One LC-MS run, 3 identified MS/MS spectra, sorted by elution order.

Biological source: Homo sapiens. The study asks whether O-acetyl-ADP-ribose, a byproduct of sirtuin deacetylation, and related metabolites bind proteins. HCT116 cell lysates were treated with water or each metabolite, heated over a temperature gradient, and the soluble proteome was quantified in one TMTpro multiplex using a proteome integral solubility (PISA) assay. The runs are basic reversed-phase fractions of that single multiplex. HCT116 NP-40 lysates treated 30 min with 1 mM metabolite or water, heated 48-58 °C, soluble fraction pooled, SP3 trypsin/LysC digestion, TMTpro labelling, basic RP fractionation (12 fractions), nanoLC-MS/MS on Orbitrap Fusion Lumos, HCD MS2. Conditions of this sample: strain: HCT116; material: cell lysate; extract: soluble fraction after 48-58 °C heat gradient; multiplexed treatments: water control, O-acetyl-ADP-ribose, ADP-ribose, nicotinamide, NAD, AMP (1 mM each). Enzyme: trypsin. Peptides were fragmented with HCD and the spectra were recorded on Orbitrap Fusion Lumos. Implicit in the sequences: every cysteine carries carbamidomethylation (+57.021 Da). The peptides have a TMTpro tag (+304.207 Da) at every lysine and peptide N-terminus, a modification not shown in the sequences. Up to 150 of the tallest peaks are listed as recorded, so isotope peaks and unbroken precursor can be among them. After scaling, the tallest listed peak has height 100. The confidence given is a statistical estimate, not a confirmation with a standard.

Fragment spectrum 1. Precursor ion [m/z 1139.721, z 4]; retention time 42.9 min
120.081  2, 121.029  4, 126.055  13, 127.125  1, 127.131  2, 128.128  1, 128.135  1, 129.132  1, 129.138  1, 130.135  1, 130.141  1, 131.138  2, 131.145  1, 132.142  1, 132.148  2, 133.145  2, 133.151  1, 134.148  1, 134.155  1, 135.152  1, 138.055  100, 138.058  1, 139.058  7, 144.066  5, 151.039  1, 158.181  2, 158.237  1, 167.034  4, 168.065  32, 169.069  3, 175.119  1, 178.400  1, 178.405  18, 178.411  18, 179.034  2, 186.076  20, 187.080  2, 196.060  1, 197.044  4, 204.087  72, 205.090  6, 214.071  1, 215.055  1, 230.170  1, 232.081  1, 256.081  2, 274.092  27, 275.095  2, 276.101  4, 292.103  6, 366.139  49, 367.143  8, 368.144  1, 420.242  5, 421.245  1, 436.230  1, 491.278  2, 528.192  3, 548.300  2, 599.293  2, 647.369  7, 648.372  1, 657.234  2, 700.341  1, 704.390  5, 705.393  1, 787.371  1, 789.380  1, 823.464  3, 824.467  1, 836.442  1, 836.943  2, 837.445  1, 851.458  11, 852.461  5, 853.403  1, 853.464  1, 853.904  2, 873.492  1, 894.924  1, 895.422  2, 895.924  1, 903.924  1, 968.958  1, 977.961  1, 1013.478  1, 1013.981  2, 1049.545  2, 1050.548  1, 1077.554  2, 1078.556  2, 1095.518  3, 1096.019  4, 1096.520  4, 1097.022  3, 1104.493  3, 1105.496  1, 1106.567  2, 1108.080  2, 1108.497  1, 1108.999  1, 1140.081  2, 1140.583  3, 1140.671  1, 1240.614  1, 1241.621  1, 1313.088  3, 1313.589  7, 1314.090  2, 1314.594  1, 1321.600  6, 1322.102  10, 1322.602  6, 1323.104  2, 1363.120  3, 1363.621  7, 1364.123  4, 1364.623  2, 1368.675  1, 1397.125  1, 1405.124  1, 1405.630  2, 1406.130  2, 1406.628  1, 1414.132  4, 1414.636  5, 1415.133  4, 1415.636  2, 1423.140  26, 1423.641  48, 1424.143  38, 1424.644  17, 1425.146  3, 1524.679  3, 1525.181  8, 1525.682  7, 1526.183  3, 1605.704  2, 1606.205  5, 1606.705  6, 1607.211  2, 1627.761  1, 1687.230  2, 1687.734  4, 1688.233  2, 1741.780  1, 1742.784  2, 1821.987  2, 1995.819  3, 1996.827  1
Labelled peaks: oxonium HexNAc fragment at 138.055 | oxonium HexNAc at 204.087 | oxonium HexHexNAc at 366.139 | Y1²⁺+i at 1423.641 | Y1²⁺+2i at 1424.143 | oxonium HexNAc-2H2O at 168.065 | oxonium NeuAc-H2O at 274.092 | Y1²⁺ at 1423.140 | oxonium HexNAc-H2O at 186.076 | Y1²⁺+3i at 1424.644 | b6 at 851.458 | Y0²⁺+i at 1322.102 | oxonium HexHexNAc+i at 367.143 | Y2²⁺+i at 1525.181 | Y2²⁺+2i at 1525.682 | oxonium HexNAc fragment+i at 139.058 | b4 at 647.369 | Y0²⁺ at 1321.600 | oxonium HexNAc+i at 205.090 | Y0²⁺+2i at 1322.602 | oxonium NeuAc at 292.103 | Y3²⁺+2i at 1606.705 | b6+i at 852.461 | b5 at 704.390 | b1 at 420.242 | Y3²⁺+i at 1606.205 | oxonium HexNAc fragment at 144.066 | Y2²⁺+3i at 1526.183 | oxonium Hex2HexNAc at 528.192 | Y2²⁺ at 1524.679 | oxonium HexNAc-2H2O+i at 169.069 | y16 at 1995.819 | a6 at 823.464 | b8 at 1077.554 | oxonium NeuAc-H2O+i at 275.095 | b3 at 548.300 | Imm-F at 120.081 | Y3²⁺ at 1605.704 | oxonium HexHexNAcNeuAc at 657.234 | b8+i at 1078.556 | b2 at 491.278 | b13+i at 1742.784 | Y0²⁺+3i at 1323.104 | Y3²⁺+3i at 1607.211 | tag reporter at 127.131 | oxonium HexNAc-H2O+i at 187.080 | y4 at 599.293 | tag reporter at 132.148 | tag reporter at 133.145 | tag reporter at 131.138 | tag reporter at 133.151 | tag reporter at 129.138 | b4+i at 648.372 | b13 at 1741.780 | tag reporter at 128.135 | tag reporter at 130.141 | tag reporter at 135.152 | tag reporter at 132.142 | tag reporter at 127.125 | b1+i at 421.245 | tag reporter at 134.148 | b9 at 1240.614 | b10 at 1368.675 | tag reporter at 129.132 | y3 at 436.230 | oxonium HexHexNAc+2i at 368.144 | b5+i at 705.393 | y6 at 787.371 | tag reporter at 134.155 | y16+i at 1996.827 | tag reporter at 131.145 | b6+2i at 853.464 | tag reporter at 130.135 | a6+i at 824.467 | tag reporter at 128.128 | b9+i at 1241.621
Assignment: DAGVGFPEYQEEDN(+1913.68)STYNFR [0.90]
PTMs: an N-glycan of composition HexNAc4Hex5NeuAc1 on N14
From protein: Cation-independent mannose-6-phosphate receptor (IGF2R, P11717)
Protein's organism: Homo sapiens

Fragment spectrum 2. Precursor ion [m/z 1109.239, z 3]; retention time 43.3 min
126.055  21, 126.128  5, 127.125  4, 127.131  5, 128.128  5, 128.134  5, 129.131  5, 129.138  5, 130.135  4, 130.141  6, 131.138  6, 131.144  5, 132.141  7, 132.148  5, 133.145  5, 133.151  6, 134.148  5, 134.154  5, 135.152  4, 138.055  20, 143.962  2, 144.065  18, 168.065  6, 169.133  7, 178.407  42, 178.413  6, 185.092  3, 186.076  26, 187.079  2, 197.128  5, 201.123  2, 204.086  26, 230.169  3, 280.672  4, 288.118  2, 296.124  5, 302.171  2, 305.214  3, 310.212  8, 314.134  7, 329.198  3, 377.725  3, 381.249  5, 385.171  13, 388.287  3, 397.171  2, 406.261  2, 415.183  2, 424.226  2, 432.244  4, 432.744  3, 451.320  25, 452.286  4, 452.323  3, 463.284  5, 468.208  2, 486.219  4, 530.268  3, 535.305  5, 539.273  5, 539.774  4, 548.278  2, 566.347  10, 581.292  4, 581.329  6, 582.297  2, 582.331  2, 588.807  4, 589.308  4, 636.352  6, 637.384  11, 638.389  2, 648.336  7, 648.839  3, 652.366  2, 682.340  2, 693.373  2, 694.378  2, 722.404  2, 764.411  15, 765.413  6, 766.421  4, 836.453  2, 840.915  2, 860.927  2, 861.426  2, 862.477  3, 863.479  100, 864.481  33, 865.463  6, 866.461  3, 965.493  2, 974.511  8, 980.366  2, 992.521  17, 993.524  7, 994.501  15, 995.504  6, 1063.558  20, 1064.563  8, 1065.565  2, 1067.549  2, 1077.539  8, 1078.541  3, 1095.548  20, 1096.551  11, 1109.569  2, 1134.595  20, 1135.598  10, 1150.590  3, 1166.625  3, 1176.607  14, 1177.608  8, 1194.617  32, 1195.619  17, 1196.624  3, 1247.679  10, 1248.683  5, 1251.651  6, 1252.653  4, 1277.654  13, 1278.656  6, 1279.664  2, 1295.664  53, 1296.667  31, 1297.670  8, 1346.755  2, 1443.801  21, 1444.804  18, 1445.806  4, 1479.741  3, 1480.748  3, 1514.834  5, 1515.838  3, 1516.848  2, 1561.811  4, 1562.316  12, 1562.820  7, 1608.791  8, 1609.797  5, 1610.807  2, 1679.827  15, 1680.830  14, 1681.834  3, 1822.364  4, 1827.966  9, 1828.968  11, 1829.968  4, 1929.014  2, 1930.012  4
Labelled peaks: y5 at 863.479 | b10 at 1295.664 | y5+i at 864.481 | b9 at 1194.617 | b10+i at 1296.667 | oxonium HexNAc at 204.086 | oxonium HexNAc-H2O at 186.076 | y1 at 451.320 | y11 at 1443.801 | oxonium HexNAc fragment at 138.055 | b8 at 1095.548 | y7 at 1063.558 | y8 at 1134.595 | oxonium HexNAc fragment at 144.065 | y11+i at 1444.804 | y6 at 992.521 | b9+i at 1195.619 | b14 at 1679.827 | b7 at 994.501 | b5 at 764.411 | b9-H2O at 1176.607 | b14+i at 1680.830 | internal PSEA at 385.171 | b10-H2O at 1277.654 | Y0²⁺+i at 1562.316 | y3 at 637.384 | b8+i at 1096.551 | y15+i at 1828.968 | y2 at 566.347 | y8+i at 1135.598 | y9 at 1247.679 | y15 at 1827.966 | y6-H2O at 974.511 | b13 at 1608.791 | b10+2i at 1297.670 | y7+i at 1064.563 | internal PVL at 310.212 | b8-H2O at 1077.539 | b9-H2O+i at 1177.608 | y6+i at 993.524 | Y0²⁺+2i at 1562.820 | internal PSE at 314.134 | internal PV-CO at 169.133 | tag reporter at 132.141 | tag reporter at 131.138 | b6 at 865.463 | internal PVLAAE at 581.329 | tag reporter at 133.151 | b10-H2O+i at 1278.656 | b7+i at 995.504 | b3 at 636.352 | tag reporter at 130.141 | oxonium HexNAc-2H2O at 168.065 | b5+i at 765.413 | internal APVL at 381.249 | tag reporter at 131.144 | internal PV at 197.128 | b2 at 535.305 | tag reporter at 129.138 | tag reporter at 128.128 | internal PSE-H2O at 296.124 | tag reporter at 133.145 | y12 at 1514.834 | tag reporter at 134.148 | tag reporter at 126.128 | tag reporter at 128.134 | y9+i at 1248.683 | tag reporter at 127.131 | b13+i at 1609.797 | tag reporter at 132.148 | tag reporter at 129.131 | tag reporter at 134.154 | tag reporter at 130.135 | y15+2i at 1829.968 | Y0²⁺ at 1561.811 | y11+2i at 1445.806 | internal PVLAA at 452.286 | y5²⁺ at 432.244 | y16+i at 1930.012 | b5+2i at 766.421 | tag reporter at 135.152 | tag reporter at 127.125 | internal PSEAPV at 581.292 | y1+i at 452.323 | internal PS at 185.092 | b14+2i at 1681.834 | y12+i at 1515.838 | b8-H2O+i at 1078.541 | a9 at 1166.625 | b9+2i at 1196.624 | b12 at 1479.741 | whole tag at 305.214 | b6+i at 866.461 | y5²⁺+i at 432.744 | b12+i at 1480.748 | internal PVLAAE+i at 582.331 | y16 at 1929.014 | b10-H2O+2i at 1279.664 | internal ETG at 288.118 | y10 at 1346.755 | b1 at 406.261 | oxonium HexNAc-H2O+i at 187.079 | b4 at 693.373 | b13+2i at 1610.807 | y3+i at 638.389 | internal PSEAPV+i at 582.297 | y11²⁺ at 722.404 | y7+2i at 1065.565 | a8 at 1067.549 | internal TVT at 302.171 | internal TV at 201.123 | y12+2i at 1516.848 | internal TPSE at 415.183
Assignment: TETGATETVTPSEAPVLAAEPEADK and O-linked sugar of composition HexNAc1 (+203.079 Da), position not fixed by the fragments [0.90]

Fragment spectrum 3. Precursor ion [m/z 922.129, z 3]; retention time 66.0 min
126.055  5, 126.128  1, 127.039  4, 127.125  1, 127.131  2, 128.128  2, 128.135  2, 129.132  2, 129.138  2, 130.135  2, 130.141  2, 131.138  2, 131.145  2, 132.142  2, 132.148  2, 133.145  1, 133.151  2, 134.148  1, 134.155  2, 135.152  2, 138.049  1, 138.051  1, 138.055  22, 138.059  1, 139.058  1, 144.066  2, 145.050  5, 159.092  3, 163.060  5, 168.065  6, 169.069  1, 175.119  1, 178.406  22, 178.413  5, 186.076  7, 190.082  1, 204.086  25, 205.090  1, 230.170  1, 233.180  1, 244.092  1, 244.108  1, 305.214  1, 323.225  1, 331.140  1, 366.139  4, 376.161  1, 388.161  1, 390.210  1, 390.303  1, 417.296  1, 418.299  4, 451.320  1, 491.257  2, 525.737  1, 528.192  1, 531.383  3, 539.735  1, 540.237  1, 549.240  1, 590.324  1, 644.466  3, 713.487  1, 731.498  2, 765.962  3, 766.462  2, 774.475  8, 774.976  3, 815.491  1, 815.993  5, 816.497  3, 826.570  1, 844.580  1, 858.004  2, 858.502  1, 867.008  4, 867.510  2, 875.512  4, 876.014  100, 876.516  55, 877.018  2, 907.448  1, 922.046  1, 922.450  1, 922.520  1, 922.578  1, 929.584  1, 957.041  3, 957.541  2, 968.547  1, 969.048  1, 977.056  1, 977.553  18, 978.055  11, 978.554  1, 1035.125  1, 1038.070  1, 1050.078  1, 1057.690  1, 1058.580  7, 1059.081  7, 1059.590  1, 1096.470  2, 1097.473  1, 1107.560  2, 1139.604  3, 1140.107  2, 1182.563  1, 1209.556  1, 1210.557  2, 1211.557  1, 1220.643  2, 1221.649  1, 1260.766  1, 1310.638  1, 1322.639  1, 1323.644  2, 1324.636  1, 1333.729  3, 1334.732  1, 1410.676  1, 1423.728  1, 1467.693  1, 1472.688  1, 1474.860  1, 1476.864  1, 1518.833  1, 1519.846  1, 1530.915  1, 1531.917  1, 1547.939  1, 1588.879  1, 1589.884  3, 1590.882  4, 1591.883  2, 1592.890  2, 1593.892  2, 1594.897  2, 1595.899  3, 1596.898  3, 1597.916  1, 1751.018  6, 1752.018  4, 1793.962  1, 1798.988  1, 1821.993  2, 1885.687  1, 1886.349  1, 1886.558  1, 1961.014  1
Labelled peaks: Y1²⁺ at 876.014 | Y1²⁺+i at 876.516 | oxonium HexNAc at 204.086 | oxonium HexNAc fragment at 138.055 | Y2²⁺ at 977.553 | Y2²⁺+i at 978.055 | Y0²⁺ at 774.475 | oxonium HexNAc-H2O at 186.076 | Y3²⁺ at 1058.580 | Y3²⁺+i at 1059.081 | Y1 at 1751.018 | oxonium HexNAc-2H2O at 168.065 | b1 at 418.299 | Y1+i at 1752.018 | oxonium HexHexNAc at 366.139 | b2 at 531.383 | b3 at 644.466 | Y4²⁺ at 1139.604 | Y0²⁺+i at 774.976 | tag reporter at 129.138 | tag reporter at 127.131 | tag reporter at 132.142 | Y4²⁺+i at 1140.107 | tag reporter at 132.148 | tag reporter at 128.135 | tag reporter at 131.145 | tag reporter at 131.138 | tag reporter at 129.132 | y4 at 491.257 | tag reporter at 133.151 | tag reporter at 130.135 | tag reporter at 128.128 | b4 at 731.498 | Y5²⁺ at 1220.643 | tag reporter at 135.152 | oxonium HexNAc fragment at 144.066 | tag reporter at 134.155 | tag reporter at 130.141 | Y1²⁺+2i at 877.018 | tag reporter at 134.148 | tag reporter at 126.128 | Y0 at 1547.939 | tag reporter at 133.145 | tag reporter at 127.125 | y5 at 590.324 | oxonium HexNAc+i at 205.090 | oxonium HexNAc fragment+i at 139.058 | Y3²⁺+2i at 1059.590 | whole tag at 305.214 | Y2²⁺+2i at 978.554 | oxonium HexNAc-2H2O+i at 169.069
Assignment: LLLSIN(+1216.42)VTNTR [0.90]
PTMs: an N-glycan of composition HexNAc2Hex5 on N6
From protein: Integrin alpha-3 (ITGA3, P26006)
Protein's organism: Homo sapiens